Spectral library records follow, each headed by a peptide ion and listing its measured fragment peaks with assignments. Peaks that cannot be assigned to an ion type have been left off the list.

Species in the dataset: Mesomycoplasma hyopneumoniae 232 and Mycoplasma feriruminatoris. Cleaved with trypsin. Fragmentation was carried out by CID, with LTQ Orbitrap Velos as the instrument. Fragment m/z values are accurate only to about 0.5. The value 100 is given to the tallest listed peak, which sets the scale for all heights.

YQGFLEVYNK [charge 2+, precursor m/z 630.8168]
969.5 ... 100 y(8)
970.5 ... 31 y(8) iso1
765.4 ... 26 y(6)
292.1 ... 20 b(2)
652.4 ... 18 y(5)
523.2 ... 15 y(4)
424.2 ... 13 y(3)
912.5 ... 9 y(7)
275.0 ... 8 b(2)-17
549.4 ... 7 y(9)^2+
349.1 ... 7 b(3)
766.4 ... 7 y(6) iso1
468.3 ... 5 a(4)
837.4 ... 5 b(7)
1080.6 ... 4 y(9)-17
496.2 ... 3 b(4)
738.4 ... 3 b(6)
261.1 ... 3 y(2)
913.6 ... 3 y(7) iso1
524.3 ... 3 y(4) iso1
653.4 ... 2 y(5) iso1
1081.7 ... 2 y(9)-17 iso1
479.2 ... 2 b(4)-17
Assignment confidence: very strong, 99%

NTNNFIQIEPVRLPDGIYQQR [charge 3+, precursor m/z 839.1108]
963.3 ... 100 y(16)^2+
906.8 ... 79 y(15)^2+
721.6 ... 76 y(12)^2+
786.2 ... 70 y(13)^2+
1151.0 ... 39 y(19)^2+
1036.9 ... 36 y(17)^2+
1093.9 ... 34 y(18)^2+
897.9 ... 25 y(15)-18^2+ or y(15)-17^2+
764.5 ... 22 y(6)
976.6 ... 14 y(8)
777.3 ... 13 y(13)-18^2+
591.4 ... 8 b(5)
623.4 ... 7 y(10)^2+
977.6 ... 7 y(8) iso1
765.5 ... 7 y(6) iso1
687.4 ... 7 b(6)-17
945.7 ... 6 b(8)
594.4 ... 4 y(4)
704.5 ... 3 b(6)
573.4 ... 3 b(5)-18
592.5 ... 3 b(5) iso1
1074.7 ... 3 b(9)
Assignment confidence: very strong, 99%

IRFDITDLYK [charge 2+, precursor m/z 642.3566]
861.5 ... 100 b(7)
974.6 ... 58 b(8)
1137.7 ... 39 b(9)
862.5 ... 34 b(7) iso1
532.3 ... 30 b(4)
423.3 ... 25 y(3)
975.6 ... 23 b(8) iso1
1138.7 ... 22 b(9) iso1
752.5 ... 17 y(6)
310.2 ... 15 y(2)
1014.6 ... 9 y(8)
533.3 ... 8 b(4) iso1
1109.7 ... 7 a(9)
753.5 ... 5 y(6) iso1
746.5 ... 5 b(6)
645.4 ... 4 b(5)
253.1 ... 4 b(2)-17
424.3 ... 4 y(3) iso1
1015.6 ... 4 y(8) iso1
844.5 ... 3 b(7)-17
867.5 ... 3 y(7)
957.7 ... 2 b(8)-17
270.2 ... 2 b(2)
Assignment confidence: very strong, 99%

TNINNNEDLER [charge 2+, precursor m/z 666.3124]
1003.5 ... 100 y(8)
889.4 ... 57 y(7)
558.9 ... 49 y(9)^2+
775.4 ... 42 y(6)
1004.5 ... 42 y(8) iso1
532.3 ... 38 y(4)
1116.6 ... 29 y(9)
216.1 ... 24 b(2)
776.5 ... 23 y(6) iso1
417.3 ... 21 y(3)
1117.6 ... 17 y(9) iso1
890.5 ... 14 y(7) iso1
986.5 ... 14 y(8)-17
304.2 ... 13 y(2)
783.4 ... 11 b(7)-17
615.9 ... 10 y(10)^2+
533.3 ... 10 y(4) iso1
557.2 ... 9 b(5)
987.5 ... 9 y(8)-17 iso1
502.4 ... 8 y(8)^2+
329.2 ... 8 b(3)
540.3 ... 7 b(5)-17
443.2 ... 7 b(4)
800.5 ... 7 b(7)
872.5 ... 6 y(7)-17
426.3 ... 6 b(4)-17
Assignment confidence: very strong, 99%

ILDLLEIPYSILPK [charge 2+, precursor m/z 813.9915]
930.6 ... 100 y(8)
1059.7 ... 72 y(9)
697.5 ... 64 b(6)
455.4 ... 34 b(4)
568.5 ... 33 b(5)
357.2 ... 32 y(3)
698.5 ... 28 b(6) iso1
1060.7 ... 27 y(9) iso1
1172.8 ... 22 y(10)
931.6 ... 22 y(8) iso1
817.7 ... 18 y(7)
1270.9 ... 16 b(11)
1366.0 ... 13 b(12)-18
557.5 ... 13 y(5)
1384.1 ... 12 b(12)
818.7 ... 10 y(7) iso1
1400.9 ... 10 y(12)
701.3 ... 9 y(12)^2+
244.2 ... 9 y(2)
1174.0 ... 9 y(10) iso1
Assignment confidence: very strong, 99%

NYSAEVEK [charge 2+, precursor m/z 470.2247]
662.4 ... 100 y(6)
250.1 ... 34 a(2)
575.3 ... 26 y(5)
278.1 ... 21 b(2)
418.2 ... 14 b(4)-18
413.1 ... 11 y(7)^2+
663.4 ... 9 y(6) iso1
644.4 ... 7 y(6)-18
504.3 ... 6 y(4)
347.2 ... 5 b(3)-18
365.2 ... 5 b(3)
375.3 ... 5 y(3)
261.1 ... 4 b(2)-17
825.5 ... 3 y(7)
136.0 ... 3 immonium Y
576.3 ... 3 y(5) iso1
Assignment confidence: very strong, 98%